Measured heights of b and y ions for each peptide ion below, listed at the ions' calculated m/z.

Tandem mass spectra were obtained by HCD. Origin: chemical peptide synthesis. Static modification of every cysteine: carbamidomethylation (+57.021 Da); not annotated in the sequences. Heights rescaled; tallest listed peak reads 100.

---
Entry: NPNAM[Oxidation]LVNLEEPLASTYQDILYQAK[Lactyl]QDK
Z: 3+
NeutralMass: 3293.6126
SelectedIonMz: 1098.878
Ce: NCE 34
moz: [147.113, 212.103, 262.140, 390.198, 590.314, 657.302, 661.352, 756.371, 789.410, 870.414, 952.473, 983.498, 1065.557, 1178.642, 1241.583, 1293.668, 1421.727]
I: [35, 25, 39, 64, 79, 39, 82, 98, 43, 48, 100, 22, 83, 28, 89, 35, 38]
ion: ["y1", "b2", "y2", "y3", "y4", "b6", "y5", "b7", "y6", "b8", "y7", "b9", "y8", "y9", "b11", "y10", "y11"]

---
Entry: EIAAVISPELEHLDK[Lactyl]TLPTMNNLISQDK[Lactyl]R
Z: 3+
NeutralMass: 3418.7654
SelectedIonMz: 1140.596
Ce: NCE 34
moz: [175.119, 243.134, 314.171, 375.235, 385.208, 484.277, 705.353, 818.437, 931.521, 1159.607, 1290.647, 1488.748]
I: [81, 49, 60, 100, 53, 25, 45, 23, 16, 23, 32, 81]
ion: ["y1", "b2", "b3", "y2", "b4", "b5", "y5", "y6", "y7", "y9", "y10", "y12"]

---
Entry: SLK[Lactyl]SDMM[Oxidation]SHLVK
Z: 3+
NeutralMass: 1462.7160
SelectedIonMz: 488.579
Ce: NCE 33
moz: [147.113, 201.123, 246.181, 359.265, 401.239, 431.220, 488.733, 496.324, 532.249, 583.356, 632.307, 730.392, 861.432, 976.459, 1063.491]
I: [100, 81, 49, 12, 25, 14, 12, 14, 18, 37, 23, 18, 16, 24, 29]
ion: ["y1", "b2", "y2", "y3", "b3", "y7²⁺", "y8²⁺", "y4", "y9²⁺", "y5", "y10²⁺", "y6", "y7", "y8", "y9"]

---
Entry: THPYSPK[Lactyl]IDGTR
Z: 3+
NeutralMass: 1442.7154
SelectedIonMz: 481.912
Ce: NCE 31
moz: [175.119, 239.114, 250.119, 276.167, 281.153, 333.188, 336.167, 429.738, 442.219, 448.215, 499.230, 561.299, 586.262, 671.841, 761.415, 858.468, 883.431, 945.500, 1108.563]
I: [99, 55, 1, 4, 7, 81, 2, 41, 12, 100, 4, 98, 21, 2, 27, 4, 21, 4, 2]
ion: ["y1", "b2", "b4²⁺", "y2", "y5²⁺", "y3", "b3", "y7²⁺", "b7²⁺", "y4", "b4", "y5", "b5", "y11²⁺", "y6", "y7", "b7", "y8", "y9"]

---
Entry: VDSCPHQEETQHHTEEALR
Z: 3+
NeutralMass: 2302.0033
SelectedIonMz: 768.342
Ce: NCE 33
moz: [175.119, 215.103, 428.220, 488.283, 496.749, 718.373, 855.432, 872.904, 921.430, 992.491, 1044.961, 1311.527]
I: [59, 43, 36, 20, 32, 52, 62, 58, 100, 35, 23, 28]
ion: ["y1", "b2", "y7²⁺", "y4", "y8²⁺", "y6", "y7", "y14²⁺", "y15²⁺", "y8", "y17²⁺", "b11"]

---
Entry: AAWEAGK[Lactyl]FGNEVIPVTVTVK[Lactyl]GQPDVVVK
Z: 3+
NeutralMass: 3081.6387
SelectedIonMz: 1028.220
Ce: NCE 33
moz: [143.081, 147.113, 173.128, 246.181, 280.176, 329.161, 345.250, 444.318, 458.203, 529.241, 586.262, 617.280, 656.398, 784.456, 786.378, 841.478, 933.446, 990.468, 1041.594, 1104.511, 1140.662, 1233.553, 1241.710, 1332.622, 1340.778, 1369.705, 1441.826, 1445.706, 1468.774, 1637.947]
I: [4, 25, 27, 20, 5, 11, 26, 13, 18, 14, 6, 8, 91, 8, 34, 100, 17, 4, 69, 7, 20, 32, 44, 24, 12, 29, 15, 29, 5, 31]
ion: ["b2", "y1", "y3²⁺", "y2", "y5²⁺", "b3", "y3", "y4", "b4", "b5", "b6", "b11²⁺", "y6", "y7", "b7", "y8", "b8", "b9", "y9", "b10", "y10", "b11", "y11", "b12", "y12", "b25²⁺", "y13", "b13", "b27²⁺", "y15"]

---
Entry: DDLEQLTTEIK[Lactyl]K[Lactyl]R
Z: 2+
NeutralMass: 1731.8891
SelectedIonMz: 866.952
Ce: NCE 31
moz: [175.119, 231.061, 344.145, 375.235, 473.188, 575.351, 601.246, 630.862, 688.435, 695.383, 714.330, 779.896, 815.378, 817.478, 916.426, 918.525, 1019.573, 1132.657, 1260.716, 1389.758, 1502.842]
I: [78, 30, 62, 36, 44, 48, 19, 1, 36, 28, 17, 2, 11, 35, 2, 74, 100, 76, 38, 10, 2]
ion: ["y1", "b2", "b3", "y2", "b4", "y3", "b5", "y9²⁺", "y4", "y10²⁺", "b6", "b12²⁺", "b7", "y5", "b8", "y6", "y7", "y8", "y9", "y10", "y11"]

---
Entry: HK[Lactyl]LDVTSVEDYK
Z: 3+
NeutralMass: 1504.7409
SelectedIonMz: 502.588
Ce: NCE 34
moz: [147.113, 283.650, 310.176, 327.161, 338.182, 370.677, 383.708, 425.203, 427.224, 451.266, 470.735, 554.246, 566.293, 653.314, 665.362, 740.346, 766.409, 841.394, 853.441]
I: [26, 16, 64, 6, 58, 3, 16, 19, 3, 14, 3, 38, 100, 52, 42, 55, 3, 20, 5]
ion: ["y1", "b4²⁺", "y2", "y5²⁺", "b2", "y6²⁺", "b6²⁺", "y3", "b7²⁺", "b3", "y8²⁺", "y4", "b4", "y5", "b5", "y6", "b6", "y7", "b7"]

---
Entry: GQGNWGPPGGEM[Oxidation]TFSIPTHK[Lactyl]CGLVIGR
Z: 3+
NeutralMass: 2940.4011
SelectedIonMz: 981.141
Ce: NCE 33
moz: [175.119, 186.087, 232.140, 243.109, 345.224, 357.152, 444.293, 543.231, 557.377, 600.253, 614.398, 774.429, 851.379, 1074.532, 1123.059, 1200.096]
I: [23, 42, 31, 14, 23, 16, 19, 24, 5, 13, 20, 4, 4, 6, 4, 100]
ion: ["y1", "b2", "y2", "b3", "y3", "b4", "y4", "b5", "y5", "b6", "y6", "y7", "b9", "y19²⁺", "y20²⁺", "y22²⁺"]

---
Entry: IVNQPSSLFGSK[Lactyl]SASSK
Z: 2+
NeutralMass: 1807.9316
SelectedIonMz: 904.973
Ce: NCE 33
moz: [147.113, 213.160, 234.145, 321.177, 327.203, 392.214, 455.261, 479.246, 677.846, 679.362, 766.394, 823.416, 970.484, 1083.568, 1170.600, 1257.632, 1354.685, 1482.743, 1596.786]
I: [6, 30, 7, 8, 23, 8, 9, 16, 11, 8, 9, 37, 34, 12, 10, 13, 100, 1, 5]
ion: ["y1", "b2", "y2", "y3", "b3", "y4", "b4", "y5", "y13²⁺", "y6", "y7", "y8", "y9", "y10", "y11", "y12", "y13", "y14", "y15"]

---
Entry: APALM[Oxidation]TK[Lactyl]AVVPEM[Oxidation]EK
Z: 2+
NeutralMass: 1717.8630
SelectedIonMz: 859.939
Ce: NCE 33
moz: [147.113, 169.097, 240.134, 276.155, 353.218, 423.191, 500.254, 552.233, 601.301, 649.286, 748.355, 801.417, 824.420, 847.423, 872.455, 918.460, 971.523, 1070.591, 1118.576, 1219.624, 1366.659]
I: [14, 20, 27, 5, 13, 10, 12, 3, 3, 100, 21, 12, 5, 10, 7, 19, 9, 8, 7, 13, 4]
ion: ["y1", "b2", "b3", "y2", "b4", "y3", "b5", "y4", "b6", "y5", "y6", "b7", "y14²⁺", "y7", "b8", "y8", "b9", "b10", "y9", "y10", "y11"]

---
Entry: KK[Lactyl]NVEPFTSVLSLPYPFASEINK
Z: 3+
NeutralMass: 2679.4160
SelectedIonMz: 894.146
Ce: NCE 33
moz: [147.113, 261.156, 534.772, 590.314, 661.352, 671.372, 905.473, 1103.573, 1165.589, 1202.642, 1365.705]
I: [60, 16, 25, 21, 21, 62, 42, 28, 100, 25, 22]
ion: ["y1", "y2", "y9²⁺", "y5", "y6", "b5", "y8", "b9", "y10", "b10", "y12"]